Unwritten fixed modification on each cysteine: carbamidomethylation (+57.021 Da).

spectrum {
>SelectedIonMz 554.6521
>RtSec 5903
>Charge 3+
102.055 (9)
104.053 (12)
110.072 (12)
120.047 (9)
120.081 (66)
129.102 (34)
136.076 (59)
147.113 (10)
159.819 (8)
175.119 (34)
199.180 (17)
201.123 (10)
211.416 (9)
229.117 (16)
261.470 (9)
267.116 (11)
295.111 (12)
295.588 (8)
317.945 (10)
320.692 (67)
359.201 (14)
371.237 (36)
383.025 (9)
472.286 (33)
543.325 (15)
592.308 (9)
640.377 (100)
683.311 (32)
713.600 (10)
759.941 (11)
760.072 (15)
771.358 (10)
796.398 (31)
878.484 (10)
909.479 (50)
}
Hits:
#1 LPPQSCLLLPATPVR (99%)
Elemental formula: C75H128N20O20S | Monoisotopic mass: 1660.9334 Da | Cleavages seen: 8 of 14 | Neutral mass: 1660.934 Da
Labelled peaks: y1 175.119, y6++ 320.692, y3 371.237, y4 472.286, y5 543.325, y6 640.377, b6 683.311, b7 796.398, b8 909.479

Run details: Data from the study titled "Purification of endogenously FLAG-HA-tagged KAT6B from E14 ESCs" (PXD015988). Derived from Mus musculus. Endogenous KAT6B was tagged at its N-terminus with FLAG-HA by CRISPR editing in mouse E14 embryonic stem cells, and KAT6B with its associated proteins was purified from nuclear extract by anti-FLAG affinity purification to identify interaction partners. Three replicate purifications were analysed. Sample conditions: strain: E14 embryonic stem cells; material: nuclear extract; genotype: endogenous N-terminal FLAG-HA-tagged Kat6b; treatment: FLAG affinity purification, bait KAT6B; extract: anti-FLAG pull-down eluate, in-gel trypsin digest. Digestion enzyme: trypsin. Mass spectrometer: Orbitrap Fusion Lumos. Fragmentation method: HCD.